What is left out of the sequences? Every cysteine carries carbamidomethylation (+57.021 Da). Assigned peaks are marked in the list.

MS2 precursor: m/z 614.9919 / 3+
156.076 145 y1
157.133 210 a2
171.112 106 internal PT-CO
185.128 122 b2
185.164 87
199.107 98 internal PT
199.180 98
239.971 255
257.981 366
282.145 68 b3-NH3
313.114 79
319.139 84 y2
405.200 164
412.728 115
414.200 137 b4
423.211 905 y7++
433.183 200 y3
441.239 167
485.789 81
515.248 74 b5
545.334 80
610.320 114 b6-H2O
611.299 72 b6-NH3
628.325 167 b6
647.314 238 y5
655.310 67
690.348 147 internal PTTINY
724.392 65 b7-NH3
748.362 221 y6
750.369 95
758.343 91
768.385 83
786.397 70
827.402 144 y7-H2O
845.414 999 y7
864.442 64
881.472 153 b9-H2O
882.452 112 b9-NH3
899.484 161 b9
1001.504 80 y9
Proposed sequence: ALNDTIITGVPTTINYH (0.99)
PTMs: none | Error: +0.8 ppm | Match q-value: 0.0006 | Observed mass: 1841.954 Da | Specificity: one end was not made by the enzyme | Order not shown by the fragments: A1-L2, N3-D4, I7-T8, T13-I14

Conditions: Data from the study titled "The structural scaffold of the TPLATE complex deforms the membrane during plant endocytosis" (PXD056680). The sample material stems from Arabidopsis thaliana. The proteins had been digested by trypsin.